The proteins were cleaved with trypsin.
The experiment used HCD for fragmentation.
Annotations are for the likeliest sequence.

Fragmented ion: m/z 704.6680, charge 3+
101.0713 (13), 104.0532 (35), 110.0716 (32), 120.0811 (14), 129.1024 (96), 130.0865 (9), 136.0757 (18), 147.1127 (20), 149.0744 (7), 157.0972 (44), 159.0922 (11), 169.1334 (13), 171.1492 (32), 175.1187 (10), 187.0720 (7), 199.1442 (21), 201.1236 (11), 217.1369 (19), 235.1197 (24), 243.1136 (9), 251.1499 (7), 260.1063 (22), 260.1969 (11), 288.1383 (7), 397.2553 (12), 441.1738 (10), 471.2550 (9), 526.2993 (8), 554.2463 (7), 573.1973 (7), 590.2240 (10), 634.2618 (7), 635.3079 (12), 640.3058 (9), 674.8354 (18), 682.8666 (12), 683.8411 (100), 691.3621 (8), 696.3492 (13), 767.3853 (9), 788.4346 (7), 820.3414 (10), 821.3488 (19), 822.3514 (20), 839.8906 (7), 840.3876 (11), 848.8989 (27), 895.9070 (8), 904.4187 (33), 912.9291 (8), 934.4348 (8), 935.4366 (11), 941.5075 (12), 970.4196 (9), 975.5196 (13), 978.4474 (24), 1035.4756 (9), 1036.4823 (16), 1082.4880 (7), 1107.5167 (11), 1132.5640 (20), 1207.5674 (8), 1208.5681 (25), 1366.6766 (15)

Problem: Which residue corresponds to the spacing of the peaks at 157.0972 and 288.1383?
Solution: With a residue mass of 131.0405, methionine (M) matches the gap of 131.0411.

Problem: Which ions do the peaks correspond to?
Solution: 101.0713 Q immonium, 104.0532 M immonium, 110.0716 H immonium, 129.1024 a1, 130.0865 y1-NH3, 136.0757 Y immonium, 147.1127 y1, 157.0972 b1, 235.1197 internal-PH, 251.1499 internal-HL, 260.1063 internal-MQ, 260.1969 y2, 288.1383 b2, 397.2553 y3, 526.2993 y4, 674.8354 y11-H2O^2, 683.8411 y11^2, 788.4346 y6, 839.8906 y14-H2O^2, 840.3876 y14-NH3^2, 848.8989 y14^2, 904.4187 y15-NH3^2, 912.9291 y15^2, 978.4474 y16^2, 1132.5640 y9, 1366.6766 y11

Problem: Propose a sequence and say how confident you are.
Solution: (+43.01)-IMQNTDPHSQEYVEHLK
Est. probability: 0.99

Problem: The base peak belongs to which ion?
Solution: m/z 683.8411 represents y11^2, namely the last 11 residues (PHSQEYVEHLK), charge 2+.

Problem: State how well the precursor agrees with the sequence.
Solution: The mass error is +3.8 ppm, as the calculated m/z is 704.6653.

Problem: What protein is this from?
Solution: Eukaryotic translation initiation factor 3 subunit C-like protein (EIF3CL, B5ME19), residues 459 to 475 (other genes whose proteins hold it: 1).